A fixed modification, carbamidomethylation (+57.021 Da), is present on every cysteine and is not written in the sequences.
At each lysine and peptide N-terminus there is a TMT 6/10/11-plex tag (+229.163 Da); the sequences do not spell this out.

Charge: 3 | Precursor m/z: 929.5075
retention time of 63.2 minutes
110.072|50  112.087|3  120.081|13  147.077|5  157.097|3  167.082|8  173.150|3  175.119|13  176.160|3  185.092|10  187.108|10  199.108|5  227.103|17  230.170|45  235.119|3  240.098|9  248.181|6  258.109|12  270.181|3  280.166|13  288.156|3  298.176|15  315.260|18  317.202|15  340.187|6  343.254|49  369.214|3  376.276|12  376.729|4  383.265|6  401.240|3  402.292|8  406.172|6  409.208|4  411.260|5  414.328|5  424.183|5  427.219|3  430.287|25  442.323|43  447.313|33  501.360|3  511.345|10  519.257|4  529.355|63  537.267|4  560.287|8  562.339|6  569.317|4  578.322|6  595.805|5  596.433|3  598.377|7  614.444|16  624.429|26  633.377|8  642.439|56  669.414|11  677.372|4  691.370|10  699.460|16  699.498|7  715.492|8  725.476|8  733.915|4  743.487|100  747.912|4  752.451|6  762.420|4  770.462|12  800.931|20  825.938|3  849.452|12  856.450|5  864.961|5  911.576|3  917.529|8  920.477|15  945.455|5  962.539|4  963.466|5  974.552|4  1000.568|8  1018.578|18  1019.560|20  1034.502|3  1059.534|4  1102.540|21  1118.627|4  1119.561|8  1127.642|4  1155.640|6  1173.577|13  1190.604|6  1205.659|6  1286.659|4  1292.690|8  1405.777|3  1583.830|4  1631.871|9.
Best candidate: SIPAATFTHPEISSVGLSEADAK
Estimated probability: 99%
Mods: only the fixed ones | Molecular formula: C118[13C]8H202N28[15N]2O40 | Theoretical neutral mass: 2785.4904 Da | Precursor mass error: +3.7 ppm | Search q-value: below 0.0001
Fragment ions:
376.276,y(1)
447.313,y(2)
562.339,y(3)
633.377,y(4)
762.420,y(5)
849.452,y(6)
962.539,y(7)
1019.560,y(8)
1118.627,y(9)
1205.659,y(10)
1292.690,y(11)
1405.777,y(12)
1631.871,y(14)
317.202,b(1)
430.287,b(2)
598.377,b(4)
669.414,b(5)
770.462,b(6)
917.529,b(7)
1018.578,b(8)
1155.640,b(9)
578.322,b(9)^2
691.370,b(11)^2
747.912,b(12)^2
752.451,b(6)-18
1000.568,b(8)-18
569.317,b(9)-18^2
825.938,b(14)-18^2
402.292,a(2)
1127.642,a(9)
258.109,internal-ADA
270.181,internal-VGL
288.156,internal-ISS
340.187,internal-PEI
427.219,internal-PEIS
110.072,Imm-H
120.081,Imm-F
230.170,cleaved tag

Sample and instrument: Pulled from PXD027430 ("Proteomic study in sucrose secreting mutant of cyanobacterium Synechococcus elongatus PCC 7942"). This one is from Synechococcus elongatus PCC 7942 = FACHB-805. Experimental condition: strain: PCC 7942. Protease for the digest: trypsin. Measured on Q Exactive HF.